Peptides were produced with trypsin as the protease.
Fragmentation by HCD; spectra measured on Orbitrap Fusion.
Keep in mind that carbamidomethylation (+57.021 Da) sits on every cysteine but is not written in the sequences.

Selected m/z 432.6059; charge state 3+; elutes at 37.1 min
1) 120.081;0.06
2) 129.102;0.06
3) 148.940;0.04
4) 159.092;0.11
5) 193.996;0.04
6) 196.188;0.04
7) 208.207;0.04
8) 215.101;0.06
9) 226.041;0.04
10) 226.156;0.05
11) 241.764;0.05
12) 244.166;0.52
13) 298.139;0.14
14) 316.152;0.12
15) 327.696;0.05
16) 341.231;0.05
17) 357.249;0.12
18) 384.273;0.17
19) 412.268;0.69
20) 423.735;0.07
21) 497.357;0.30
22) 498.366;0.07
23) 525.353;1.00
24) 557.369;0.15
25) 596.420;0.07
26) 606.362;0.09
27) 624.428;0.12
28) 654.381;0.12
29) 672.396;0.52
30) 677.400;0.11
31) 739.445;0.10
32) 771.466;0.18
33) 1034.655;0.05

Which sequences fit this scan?
1. RALAIVDTVLPK [confident, 99%]

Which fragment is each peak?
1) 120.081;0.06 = ?
2) 129.102;0.06 = y1-H2O
3) 148.940;0.04 = ?
4) 159.092;0.11 = ?
5) 193.996;0.04 = ?
6) 196.188;0.04 = ?
7) 208.207;0.04 = ?
8) 215.101;0.06 = int. VD
9) 226.041;0.04 = ?
10) 226.156;0.05 = y2-H2O
11) 241.764;0.05 = ?
12) 244.166;0.52 = y2
13) 298.139;0.14 = int. VDT-H2O
14) 316.152;0.12 = int. VDT
15) 327.696;0.05 = y6-H2O^2+
16) 341.231;0.05 = b3
17) 357.249;0.12 = y3
18) 384.273;0.17 = a4
19) 412.268;0.69 = b4
20) 423.735;0.07 = ?
21) 497.357;0.30 = a5
22) 498.366;0.07 = ?
23) 525.353;1.00 = b5
24) 557.369;0.15 = y5
25) 596.420;0.07 = ?
26) 606.362;0.09 = ?
27) 624.428;0.12 = b6
28) 654.381;0.12 = y6-H2O
29) 672.396;0.52 = y6
30) 677.400;0.11 = ?
31) 739.445;0.10 = b7
32) 771.466;0.18 = y7
33) 1034.655;0.05 = ?

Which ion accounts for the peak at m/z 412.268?
mz=412.268; ion=b4; description=the first 4 residues (RALA), charge 1+

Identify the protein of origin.
HTH tetR-type domain-containing protein (FEAC_06710, A0A0D8FYN1), residues 180 to 191.